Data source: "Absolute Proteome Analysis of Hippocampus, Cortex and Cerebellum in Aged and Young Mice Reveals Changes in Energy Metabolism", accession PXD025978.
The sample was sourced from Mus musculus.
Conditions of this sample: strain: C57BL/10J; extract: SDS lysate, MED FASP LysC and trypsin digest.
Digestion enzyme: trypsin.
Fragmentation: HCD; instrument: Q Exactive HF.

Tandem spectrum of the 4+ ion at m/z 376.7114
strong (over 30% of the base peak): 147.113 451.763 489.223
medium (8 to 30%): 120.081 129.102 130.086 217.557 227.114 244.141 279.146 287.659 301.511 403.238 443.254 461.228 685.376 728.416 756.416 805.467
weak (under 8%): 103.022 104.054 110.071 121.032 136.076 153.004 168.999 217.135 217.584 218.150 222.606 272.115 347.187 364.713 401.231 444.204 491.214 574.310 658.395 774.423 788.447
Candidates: {"SRMNIPFRIGNAK": "99%"}
Calculated mass: 1502.8140 Da; Error: +1.7 ppm; Organism: Mus musculus; Neutral mass: 1502.816 Da
Ions assigned: 147.113 is y_1, 218.150 is y_2, 658.395 is y_6, 805.467 is y_7, 403.238 is y_7²⁺, 451.763 is y_8²⁺, 301.511 is y_8³⁺, 244.141 is b_2, 489.223 is b_4, 129.102 is y_1-H2O, 130.086 is y_1-NH3, 788.447 is y_7-NH3, 443.254 is y_8-NH3²⁺, 227.114 is b_2-NH3, 347.187 is a_3, 461.228 is a_4, 401.231 is internal PFR, 685.376 is internal PFRIGN, 104.054 is immonium M, 120.081 is immonium F